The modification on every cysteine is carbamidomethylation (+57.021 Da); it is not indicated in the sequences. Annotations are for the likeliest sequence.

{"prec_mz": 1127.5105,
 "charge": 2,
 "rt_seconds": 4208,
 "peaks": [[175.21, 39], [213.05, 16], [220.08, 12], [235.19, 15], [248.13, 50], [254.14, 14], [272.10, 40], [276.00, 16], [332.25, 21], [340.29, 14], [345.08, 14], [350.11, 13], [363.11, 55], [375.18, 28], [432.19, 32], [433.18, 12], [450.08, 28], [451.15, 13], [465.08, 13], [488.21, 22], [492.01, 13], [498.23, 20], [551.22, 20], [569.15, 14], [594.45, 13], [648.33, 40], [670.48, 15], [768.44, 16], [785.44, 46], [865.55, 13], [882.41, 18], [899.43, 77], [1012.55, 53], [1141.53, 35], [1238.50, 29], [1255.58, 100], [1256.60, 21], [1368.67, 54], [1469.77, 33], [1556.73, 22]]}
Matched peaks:
ion	m/z
y1 +R	175.21
y3 +SL	375.18
y4 +L	488.21
y5 +C	648.33
y6 +H	785.44
y7 +N	899.43
y8 +L	1012.55
y9 +E	1141.53
y10 +N	1255.58
y11 +I	1368.67
y12 +T	1469.77
y13 +S	1556.73
b2 +SC	248.13
b3 +D	363.11
b4 +S	450.08
y6-NH3	768.44
y7-NH3	882.41
y10-NH3	1238.50
b3-H2O	345.08
b4-H2O	432.19
a2	220.08
a5	569.15
b4-H2O M+1	433.18
y10 M+1	1256.60
Putative peptide: SCDSFTSTINELNHCLSLR
Chance of being right: 99%
Next best: none close
Modified residues: only the fixed ones | Formula: C92H148N28O34S2 | Precursor mass error: -4.0 ppm | Explained intensity: 76% | Bond coverage: 15 of 18 | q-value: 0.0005 | Neutral mass: 2253.006 Da | Specificity: one end was not made by the enzyme | Order not shown by the fragments: S1-C2, F5-T6, S17-L18

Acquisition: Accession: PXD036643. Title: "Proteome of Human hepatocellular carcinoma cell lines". Origin (species): Homo sapiens. Experimental condition: run type: fraction series; strain: HCCLM3; material: cultured cells; health: hepatocellular carcinoma; medium: DMEM with 10% fetal bovine serum; extract: whole-cell lysate tryptic peptides, high-pH reversed-phase fractionated; fraction: 6. Digested with trypsin. The measurements used Q Exactive HF as the mass spectrometer and HCD for fragmentation. The fragment scans are low resolution (about ±0.5 m/z).